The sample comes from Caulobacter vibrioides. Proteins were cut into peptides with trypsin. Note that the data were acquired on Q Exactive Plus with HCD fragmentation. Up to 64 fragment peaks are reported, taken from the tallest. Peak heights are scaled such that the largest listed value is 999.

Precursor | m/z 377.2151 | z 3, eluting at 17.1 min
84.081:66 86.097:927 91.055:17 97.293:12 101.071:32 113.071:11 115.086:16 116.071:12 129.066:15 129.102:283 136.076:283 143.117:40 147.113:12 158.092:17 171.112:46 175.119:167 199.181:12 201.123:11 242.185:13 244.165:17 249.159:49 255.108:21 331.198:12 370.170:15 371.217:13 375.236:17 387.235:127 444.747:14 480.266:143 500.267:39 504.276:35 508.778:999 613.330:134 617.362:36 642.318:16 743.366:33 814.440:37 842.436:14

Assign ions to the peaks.
175.119 y1 +R
375.236 y3 +TV
504.276 y4 +E
617.362 y5 +I
387.235 y6^2+ +R
444.747 y7^2+ +D
480.266 y8^2+ +A
508.778 y9^2+ +G
171.112 b2 +LG
158.092 y1-17
500.267 y9-17^2+
143.117 a2
101.071 int GA-28
129.066 int GA
201.123 int TV
86.097 imm L/I

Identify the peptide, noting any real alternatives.
LGADRIETVR
Conf.: 99%

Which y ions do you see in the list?
y1, y3, y4, y5, y6, y7, y8 and y9.

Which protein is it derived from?
Two-component response regulator (CCNA_02854, A0A0H3CBM5), residues 201 to 210.

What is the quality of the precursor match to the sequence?
We calculate m/z 377.2157, so the error is -1.5 ppm.

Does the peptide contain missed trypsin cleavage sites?
1 (after R5).